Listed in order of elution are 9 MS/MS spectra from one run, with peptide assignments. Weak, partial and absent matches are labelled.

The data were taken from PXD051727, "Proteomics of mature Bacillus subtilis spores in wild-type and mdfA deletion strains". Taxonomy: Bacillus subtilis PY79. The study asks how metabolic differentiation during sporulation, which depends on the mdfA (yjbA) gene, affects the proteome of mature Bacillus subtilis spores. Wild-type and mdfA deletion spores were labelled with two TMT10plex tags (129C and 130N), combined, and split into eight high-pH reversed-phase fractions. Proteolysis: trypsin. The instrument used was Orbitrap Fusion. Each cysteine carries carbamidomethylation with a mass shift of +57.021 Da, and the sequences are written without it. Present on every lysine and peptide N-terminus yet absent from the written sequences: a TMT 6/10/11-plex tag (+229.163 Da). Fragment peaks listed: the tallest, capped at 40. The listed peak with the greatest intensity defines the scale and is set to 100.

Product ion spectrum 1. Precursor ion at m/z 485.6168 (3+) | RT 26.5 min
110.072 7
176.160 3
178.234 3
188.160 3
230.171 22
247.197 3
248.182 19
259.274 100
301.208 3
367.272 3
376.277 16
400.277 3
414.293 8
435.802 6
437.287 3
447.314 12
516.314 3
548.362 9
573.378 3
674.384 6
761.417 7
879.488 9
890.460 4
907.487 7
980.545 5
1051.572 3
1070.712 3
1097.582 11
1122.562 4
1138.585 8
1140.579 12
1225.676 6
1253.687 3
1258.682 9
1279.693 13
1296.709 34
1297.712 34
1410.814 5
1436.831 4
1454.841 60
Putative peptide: FRTGSETAK
P(correct): 0.90
Calculated monoisotopic mass: 1453.8295 Da
Source protein: Surfactin synthase subunit 2 (srfAB, Q04747)
Organism: Bacillus subtilis
Assignments:
110.072 7 unknown
176.160 3 unknown
178.234 3 unknown
188.160 3 unknown
230.171 22 tag ion
247.197 3 unknown
248.182 19 unknown
259.274 100 unknown
301.208 3 unknown
367.272 3 unknown
376.277 16 y1
400.277 3 unknown
414.293 8 unknown
435.802 6 unknown
437.287 3 unknown
447.314 12 y2
516.314 3 b2-NH3
548.362 9 y3
573.378 3 unknown
674.384 6 b4-NH3
761.417 7 b5-NH3
879.488 9 a6
890.460 4 b6-NH3
907.487 7 b6
980.545 5 unknown
1051.572 3 unknown
1070.712 3 unknown
1097.582 11 unknown
1122.562 4 unknown
1138.585 8 unknown
1140.579 12 unknown
1225.676 6 unknown
1253.687 3 unknown
1258.682 9 unknown
1279.693 13 unknown
1296.709 34 unknown
1297.712 34 unknown
1410.814 5 unknown
1436.831 4 unknown
1454.841 60 precursor

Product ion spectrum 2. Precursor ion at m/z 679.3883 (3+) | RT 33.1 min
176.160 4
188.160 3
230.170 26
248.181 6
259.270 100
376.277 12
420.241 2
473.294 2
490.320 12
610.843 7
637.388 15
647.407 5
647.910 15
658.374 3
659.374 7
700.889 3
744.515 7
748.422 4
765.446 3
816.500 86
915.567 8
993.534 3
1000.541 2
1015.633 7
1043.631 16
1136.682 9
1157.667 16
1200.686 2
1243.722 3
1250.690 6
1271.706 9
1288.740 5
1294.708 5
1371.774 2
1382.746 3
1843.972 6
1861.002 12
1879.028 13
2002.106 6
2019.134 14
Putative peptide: KNDVQNNQFNK
P(correct): 0.99
Calculated monoisotopic mass: 2035.1419 Da
Source protein: Translation initiation factor IF-2 (infB, P17889)
Organism: Bacillus subtilis
Assignments:
176.160 4 unknown
188.160 3 unknown
230.170 26 tag ion
248.181 6 unknown
259.270 100 unknown
376.277 12 y1
420.241 2 unknown
473.294 2 y2-NH3
490.320 12 y2
610.843 7 unknown
637.388 15 y3
647.407 5 unknown
647.910 15 unknown
658.374 3 unknown
659.374 7 unknown
700.889 3 unknown
744.515 7 unknown
748.422 4 y4-NH3
765.446 3 y4
816.500 86 b3
915.567 8 b4
993.534 3 y6
1000.541 2 unknown
1015.633 7 a5
1043.631 16 b5
1136.682 9 unknown
1157.667 16 b6
1200.686 2 unknown
1243.722 3 a7
1250.690 6 unknown
1271.706 9 b7
1288.740 5 unknown
1294.708 5 unknown
1371.774 2 unknown
1382.746 3 b8-NH3
1843.972 6 unknown
1861.002 12 unknown
1879.028 13 unknown
2002.106 6 unknown
2019.134 14 unknown

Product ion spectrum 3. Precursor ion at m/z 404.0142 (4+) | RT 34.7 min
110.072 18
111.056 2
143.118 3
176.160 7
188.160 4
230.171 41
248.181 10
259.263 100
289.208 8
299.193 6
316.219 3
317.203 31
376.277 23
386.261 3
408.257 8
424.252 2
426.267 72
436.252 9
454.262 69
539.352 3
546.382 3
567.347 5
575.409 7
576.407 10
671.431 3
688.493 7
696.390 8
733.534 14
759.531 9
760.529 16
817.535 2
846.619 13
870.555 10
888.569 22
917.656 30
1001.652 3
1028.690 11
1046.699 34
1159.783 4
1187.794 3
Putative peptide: SHIEALKK
P(correct): 0.99
Calculated monoisotopic mass: 1612.0281 Da
Source protein: Aryl-phospho-beta-D-glucosidase BglA (bglA, P42973)
Organism: Bacillus subtilis
Assignments:
110.072 18 imm(H)
111.056 2 unknown
143.118 3 unknown
176.160 7 unknown
188.160 4 unknown
230.171 41 tag ion
248.181 10 unknown
259.263 100 unknown
289.208 8 a1
299.193 6 unknown
316.219 3 unknown
317.203 31 b1
376.277 23 y1
386.261 3 unknown
408.257 8 unknown
424.252 2 unknown
426.267 72 a2
436.252 9 b2-H2O
454.262 69 b2
539.352 3 a3
546.382 3 unknown
567.347 5 b3
575.409 7 unknown
576.407 10 unknown
671.431 3 internal-EALK
688.493 7 unknown
696.390 8 b4
733.534 14 y2
759.531 9 unknown
760.529 16 unknown
817.535 2 unknown
846.619 13 y3
870.555 10 unknown
888.569 22 unknown
917.656 30 y4
1001.652 3 unknown
1028.690 11 y5-H2O
1046.699 34 y5
1159.783 4 y6
1187.794 3 unknown

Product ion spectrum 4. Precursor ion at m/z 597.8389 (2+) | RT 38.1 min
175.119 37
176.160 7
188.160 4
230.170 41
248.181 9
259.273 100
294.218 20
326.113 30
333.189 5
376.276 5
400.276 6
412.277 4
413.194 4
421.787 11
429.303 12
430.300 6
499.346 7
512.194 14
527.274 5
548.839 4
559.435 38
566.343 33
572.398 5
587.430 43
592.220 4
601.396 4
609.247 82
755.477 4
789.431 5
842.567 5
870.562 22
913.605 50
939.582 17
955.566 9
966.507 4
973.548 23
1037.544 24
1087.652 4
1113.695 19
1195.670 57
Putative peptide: LSGIATM[Oxidation]TR
P(correct): 0.60
Lower-ranked matches: another sequence or form (prob. 0.40)
Assignments:
175.119 37 y1
176.160 7 unknown
188.160 4 unknown
230.170 41 tag ion
248.181 9 unknown
259.273 100 unknown
294.218 20 unknown
326.113 30 unknown
333.189 5 unknown
376.276 5 unknown
400.276 6 unknown
412.277 4 b2-H2O
413.194 4 unknown
421.787 11 unknown
429.303 12 unknown
430.300 6 unknown
499.346 7 unknown
512.194 14 unknown
527.274 5 unknown
548.839 4 unknown
559.435 38 unknown
566.343 33 unknown
572.398 5 unknown
587.430 43 unknown
592.220 4 unknown
601.396 4 unknown
609.247 82 unknown
755.477 4 unknown
789.431 5 unknown
842.567 5 unknown
870.562 22 unknown
913.605 50 unknown
939.582 17 unknown
955.566 9 unknown
966.507 4 unknown
973.548 23 unknown
1037.544 24 unknown
1087.652 4 unknown
1113.695 19 unknown
1195.670 57 unknown

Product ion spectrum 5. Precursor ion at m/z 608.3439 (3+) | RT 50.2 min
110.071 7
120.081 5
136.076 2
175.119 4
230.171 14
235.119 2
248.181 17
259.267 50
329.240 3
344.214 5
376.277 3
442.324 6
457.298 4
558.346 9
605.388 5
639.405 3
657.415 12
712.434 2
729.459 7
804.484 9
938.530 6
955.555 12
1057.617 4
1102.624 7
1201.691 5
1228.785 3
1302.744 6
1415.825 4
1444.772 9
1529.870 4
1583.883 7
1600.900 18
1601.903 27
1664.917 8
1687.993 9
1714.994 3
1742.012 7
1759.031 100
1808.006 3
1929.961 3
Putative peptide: NLTVFPENM[Oxidation]KR
P(correct): 0.90
Calculated monoisotopic mass: 1822.0177 Da
Source protein: Adenylosuccinate lyase (purB, P12047)
Organism: Bacillus subtilis
Assignments:
110.071 7 unknown
120.081 5 imm(F)
136.076 2 unknown
175.119 4 y1
230.171 14 tag ion
235.119 2 unknown
248.181 17 unknown
259.267 50 unknown
329.240 3 unknown
344.214 5 b1
376.277 3 unknown
442.324 6 unknown
457.298 4 b2
558.346 9 b3
605.388 5 unknown
639.405 3 b4-H2O
657.415 12 b4
712.434 2 unknown
729.459 7 y4-CH4SO
804.484 9 b5
938.530 6 unknown
955.555 12 y6-CH4SO
1057.617 4 unknown
1102.624 7 y7-CH4SO
1201.691 5 y8-CH4SO
1228.785 3 unknown
1302.744 6 y9-CH4SO
1415.825 4 y10-CH4SO
1444.772 9 unknown
1529.870 4 unknown
1583.883 7 unknown
1600.900 18 unknown
1601.903 27 unknown
1664.917 8 unknown
1687.993 9 unknown
1714.994 3 unknown
1742.012 7 unknown
1759.031 100 unknown
1808.006 3 unknown
1929.961 3 unknown

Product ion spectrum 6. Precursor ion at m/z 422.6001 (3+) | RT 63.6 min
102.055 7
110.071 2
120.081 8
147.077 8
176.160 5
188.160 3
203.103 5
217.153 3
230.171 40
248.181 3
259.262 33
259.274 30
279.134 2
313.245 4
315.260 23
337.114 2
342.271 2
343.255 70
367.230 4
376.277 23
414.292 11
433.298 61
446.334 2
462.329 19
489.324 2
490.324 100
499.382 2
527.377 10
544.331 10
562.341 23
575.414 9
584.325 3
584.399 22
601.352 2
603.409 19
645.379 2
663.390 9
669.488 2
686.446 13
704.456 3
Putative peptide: LFITEGK
P(correct): 0.99
Calculated monoisotopic mass: 1264.7797 Da
Source protein: Ribokinase (rbsK, P36945)
Organism: Bacillus subtilis
Assignments:
102.055 7 imm(E)
110.071 2 unknown
120.081 8 imm(F)
147.077 8 unknown
176.160 5 unknown
188.160 3 unknown
203.103 5 unknown
217.153 3 y2(2+)
230.171 40 tag ion
248.181 3 unknown
259.262 33 unknown
259.274 30 unknown
279.134 2 unknown
313.245 4 unknown
315.260 23 a1
337.114 2 unknown
342.271 2 unknown
343.255 70 b1
367.230 4 unknown
376.277 23 y1
414.292 11 unknown
433.298 61 y2
446.334 2 unknown
462.329 19 a2
489.324 2 unknown
490.324 100 b2
499.382 2 unknown
527.377 10 unknown
544.331 10 y3-H2O
562.341 23 y3
575.414 9 a3
584.325 3 unknown
584.399 22 unknown
601.352 2 unknown
603.409 19 b3
645.379 2 y4-H2O
663.390 9 y4
669.488 2 unknown
686.446 13 b4-H2O
704.456 3 b4

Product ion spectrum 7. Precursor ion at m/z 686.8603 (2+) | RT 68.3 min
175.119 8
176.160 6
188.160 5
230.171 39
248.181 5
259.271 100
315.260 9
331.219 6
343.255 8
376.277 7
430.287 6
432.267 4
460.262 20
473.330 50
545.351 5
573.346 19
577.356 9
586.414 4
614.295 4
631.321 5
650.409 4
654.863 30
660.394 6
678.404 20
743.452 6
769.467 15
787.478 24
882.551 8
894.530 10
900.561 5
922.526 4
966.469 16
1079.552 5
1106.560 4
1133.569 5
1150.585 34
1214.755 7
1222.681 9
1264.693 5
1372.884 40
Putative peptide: ISFTPFM[Oxidation]ER
P(correct): 0.90
Calculated monoisotopic mass: 1371.7060 Da
Source protein: Sporulation-specific protease YabG (yabG, P37548)
Organism: Bacillus subtilis
Assignments:
175.119 8 y1
176.160 6 unknown
188.160 5 unknown
230.171 39 tag ion
248.181 5 unknown
259.271 100 unknown
315.260 9 a1
331.219 6 unknown
343.255 8 b1
376.277 7 unknown
430.287 6 b2
432.267 4 unknown
460.262 20 unknown
473.330 50 unknown
545.351 5 unknown
573.346 19 unknown
577.356 9 b3
586.414 4 unknown
614.295 4 unknown
631.321 5 y5-CH4SO
650.409 4 a4
654.863 30 precursor-CH4SO(2+)
660.394 6 b4-H2O
678.404 20 b4
743.452 6 unknown
769.467 15 unknown
787.478 24 unknown
882.551 8 unknown
894.530 10 a6
900.561 5 unknown
922.526 4 b6
966.469 16 y8-CH4SO
1079.552 5 unknown
1106.560 4 unknown
1133.569 5 unknown
1150.585 34 unknown
1214.755 7 unknown
1222.681 9 unknown
1264.693 5 unknown
1372.884 40 unknown

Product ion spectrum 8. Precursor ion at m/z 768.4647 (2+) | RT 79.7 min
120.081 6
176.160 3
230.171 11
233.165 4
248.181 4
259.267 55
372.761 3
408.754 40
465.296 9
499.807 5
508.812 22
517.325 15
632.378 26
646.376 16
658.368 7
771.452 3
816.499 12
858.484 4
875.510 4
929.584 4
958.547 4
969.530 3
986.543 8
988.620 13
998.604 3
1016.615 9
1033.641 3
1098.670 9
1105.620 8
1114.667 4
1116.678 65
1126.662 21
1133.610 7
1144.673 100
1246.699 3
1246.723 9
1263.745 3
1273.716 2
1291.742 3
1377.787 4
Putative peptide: NKDLSQFIL
P(correct): 0.99
Calculated monoisotopic mass: 1534.9125 Da
Source protein: ATP-dependent protease ATPase subunit ClpY (clpY, P39778)
Organism: Bacillus subtilis
Assignments:
120.081 6 imm(F)
176.160 3 unknown
230.171 11 tag ion
233.165 4 unknown
248.181 4 unknown
259.267 55 unknown
372.761 3 unknown
408.754 40 unknown
465.296 9 b4(2+)
499.807 5 b5-H2O(2+)
508.812 22 b5(2+)
517.325 15 unknown
632.378 26 unknown
646.376 16 b7(2+)
658.368 7 unknown
771.452 3 unknown
816.499 12 b3
858.484 4 unknown
875.510 4 unknown
929.584 4 b4
958.547 4 unknown
969.530 3 unknown
986.543 8 unknown
988.620 13 a5
998.604 3 b5-H2O
1016.615 9 b5
1033.641 3 unknown
1098.670 9 unknown
1105.620 8 unknown
1114.667 4 unknown
1116.678 65 a6
1126.662 21 b6-H2O
1133.610 7 unknown
1144.673 100 b6
1246.699 3 unknown
1246.723 9 unknown
1263.745 3 a7
1273.716 2 unknown
1291.742 3 b7
1377.787 4 unknown

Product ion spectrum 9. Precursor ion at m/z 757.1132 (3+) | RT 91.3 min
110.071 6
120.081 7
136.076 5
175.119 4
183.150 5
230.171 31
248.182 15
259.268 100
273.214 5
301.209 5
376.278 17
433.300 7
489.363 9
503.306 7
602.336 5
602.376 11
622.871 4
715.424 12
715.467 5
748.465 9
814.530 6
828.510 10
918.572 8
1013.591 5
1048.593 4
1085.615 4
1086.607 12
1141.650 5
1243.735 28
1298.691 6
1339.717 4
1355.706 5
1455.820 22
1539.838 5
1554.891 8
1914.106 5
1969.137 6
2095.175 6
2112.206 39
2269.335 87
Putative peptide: GDTVLIQGAGPIGICVLK
P(correct): 0.90
Calculated monoisotopic mass: 2268.3281 Da
Source protein: Uncharacterized zinc-type alcohol dehydrogenase-like protein YjmD (yjmD, O35045)
Organism: Bacillus subtilis
Assignments:
110.071 6 unknown
120.081 7 unknown
136.076 5 unknown
175.119 4 unknown
183.150 5 unknown
230.171 31 tag ion
248.182 15 unknown
259.268 100 unknown
273.214 5 unknown
301.209 5 unknown
376.278 17 y1
433.300 7 unknown
489.363 9 y2
503.306 7 unknown
602.336 5 b4
602.376 11 unknown
622.871 4 unknown
715.424 12 b5
715.467 5 unknown
748.465 9 y4
814.530 6 unknown
828.510 10 b6
918.572 8 y6
1013.591 5 b8
1048.593 4 unknown
1085.615 4 unknown
1086.607 12 unknown
1141.650 5 b10
1243.735 28 unknown
1298.691 6 unknown
1339.717 4 unknown
1355.706 5 unknown
1455.820 22 unknown
1539.838 5 unknown
1554.891 8 unknown
1914.106 5 unknown
1969.137 6 unknown
2095.175 6 unknown
2112.206 39 unknown
2269.335 87 unknown